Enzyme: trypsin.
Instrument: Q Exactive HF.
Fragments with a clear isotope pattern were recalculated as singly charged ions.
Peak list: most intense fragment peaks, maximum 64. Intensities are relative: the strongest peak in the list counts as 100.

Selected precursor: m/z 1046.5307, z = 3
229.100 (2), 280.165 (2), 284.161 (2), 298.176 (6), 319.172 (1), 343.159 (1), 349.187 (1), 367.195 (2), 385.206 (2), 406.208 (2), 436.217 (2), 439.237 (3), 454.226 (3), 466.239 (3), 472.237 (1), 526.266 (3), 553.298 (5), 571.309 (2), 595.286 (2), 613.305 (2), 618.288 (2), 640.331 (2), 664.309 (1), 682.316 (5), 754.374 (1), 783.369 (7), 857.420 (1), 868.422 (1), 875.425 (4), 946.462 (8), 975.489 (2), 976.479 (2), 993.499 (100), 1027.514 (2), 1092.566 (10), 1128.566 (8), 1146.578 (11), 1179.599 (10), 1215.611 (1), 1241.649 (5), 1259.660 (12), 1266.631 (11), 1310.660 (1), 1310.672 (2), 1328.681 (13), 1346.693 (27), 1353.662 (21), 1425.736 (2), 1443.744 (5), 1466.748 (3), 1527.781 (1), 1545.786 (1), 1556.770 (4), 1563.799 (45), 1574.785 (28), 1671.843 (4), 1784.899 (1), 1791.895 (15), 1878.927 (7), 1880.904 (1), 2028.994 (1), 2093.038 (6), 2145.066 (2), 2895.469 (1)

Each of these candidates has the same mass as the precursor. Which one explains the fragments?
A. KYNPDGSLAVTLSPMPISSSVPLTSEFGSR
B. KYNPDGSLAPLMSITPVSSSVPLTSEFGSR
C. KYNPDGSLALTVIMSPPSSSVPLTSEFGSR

Answer: A
Series b and y, matched ions: 24 for A, 16 for B and 18 for C.

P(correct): 99%
Fragment assignments:
- internal-PM, 229.100
- internal-LSP-H2O, 280.165
- internal-SVP, 284.161
- internal-LSP, 298.176
- y3, 319.172
- internal-PISS, 385.206
- b3, 406.208
- internal-PMPI, 439.237
- y4, 466.239
- internal-PISSS, 472.237
- internal-PMPIS, 526.266
- internal-PISSSV, 571.309
- y5, 595.286
- internal-PMPISS, 613.305
- b5, 618.288
- y6-H2O, 664.309
- y6, 682.316
- y7, 783.369
- b8-H2O, 857.420
- b8, 875.425
- b9, 946.462
- y9-H2O, 975.489
- y9-NH3, 976.479
- y9, 993.499
- b10-H2O, 1027.514
- y10, 1092.566
- b11-H2O, 1128.566
- b11, 1146.578
- y11, 1179.599
- b12-H2O, 1241.649
- b12, 1259.660
- y12, 1266.631
- b13-H2O, 1328.681
- b13, 1346.693
- y13, 1353.662
- b14-H2O, 1425.736
- b14, 1443.744
- y14, 1466.748
- y15-H2O, 1545.786
- b15-H2O, 1556.770
- y15, 1563.799
- b15, 1574.785
- b16, 1671.843
- y17, 1791.895
- y18, 1878.927
- b20-NH3, 2028.994